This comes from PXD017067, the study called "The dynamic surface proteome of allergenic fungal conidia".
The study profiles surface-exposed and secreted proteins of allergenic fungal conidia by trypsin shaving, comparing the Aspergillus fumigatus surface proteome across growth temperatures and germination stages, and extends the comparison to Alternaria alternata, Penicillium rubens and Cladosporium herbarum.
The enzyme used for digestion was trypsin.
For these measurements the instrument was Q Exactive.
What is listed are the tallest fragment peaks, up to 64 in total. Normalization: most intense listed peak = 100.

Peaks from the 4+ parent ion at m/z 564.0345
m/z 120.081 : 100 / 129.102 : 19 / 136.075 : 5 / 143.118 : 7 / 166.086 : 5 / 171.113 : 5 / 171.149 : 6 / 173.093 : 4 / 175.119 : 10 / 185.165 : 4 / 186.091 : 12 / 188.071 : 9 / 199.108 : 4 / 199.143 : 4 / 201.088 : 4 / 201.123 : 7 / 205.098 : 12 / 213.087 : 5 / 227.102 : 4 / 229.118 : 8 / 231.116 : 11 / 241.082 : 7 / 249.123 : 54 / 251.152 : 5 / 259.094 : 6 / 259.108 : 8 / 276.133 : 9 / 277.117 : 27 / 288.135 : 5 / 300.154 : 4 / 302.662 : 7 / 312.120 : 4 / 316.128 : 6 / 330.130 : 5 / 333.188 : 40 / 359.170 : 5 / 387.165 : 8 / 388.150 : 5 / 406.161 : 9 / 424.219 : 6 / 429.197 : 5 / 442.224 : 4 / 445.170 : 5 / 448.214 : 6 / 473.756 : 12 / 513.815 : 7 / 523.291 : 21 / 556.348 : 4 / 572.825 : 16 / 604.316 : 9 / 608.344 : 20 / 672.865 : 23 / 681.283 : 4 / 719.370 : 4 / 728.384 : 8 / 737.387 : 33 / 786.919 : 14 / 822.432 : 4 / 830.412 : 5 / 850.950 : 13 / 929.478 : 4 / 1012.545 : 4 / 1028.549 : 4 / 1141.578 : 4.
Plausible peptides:
1. FEEFGAVEEAVVVKDRDTGR, very strong
Modifications: none | Formula: C98H153N27O34 | Precursor mass error: +0.7 ppm | Intensity explained: 80% | Backbone bonds with an ion: 16 of 19 | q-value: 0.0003 | Order taken from the database: F1-E2, K14-D15, T18-G19
Peak assignments:
  175.119 y(1)
  333.188 y(3)
  448.214 y(4)
  604.316 y(5)
  302.662 y(5)^2
  424.219 y(7)^2
  473.756 y(8)^2
  523.291 y(9)^2
  572.825 y(10)^2
  608.344 y(11)^2
  672.865 y(12)^2
  737.387 y(13)^2
  786.919 y(14)^2
  822.432 y(15)^2
  850.950 y(16)^2
  277.117 b(2)
  406.161 b(3)
  681.283 b(6)
  830.412 y(7)-NH3
  929.478 y(8)-NH3
  1028.549 y(9)-NH3
  728.384 y(13)-H2O^2
  259.108 b(2)-H2O
  388.150 b(3)-H2O
  249.123 a(2)
  143.118 int AV-CO
  171.113 int AV
  171.149 int VV-CO
  173.093 int EA-CO
  199.143 int VV
  201.088 int EA
  201.123 int VE-CO
  205.098 int FG
  229.118 int VE
  241.082 int EE-H2O
  259.094 int EE
  276.133 int FGA
  300.154 int AVE
  312.120 int EEA-H2O
  330.130 int EEA
  429.197 int AVEE
  120.081 immonium F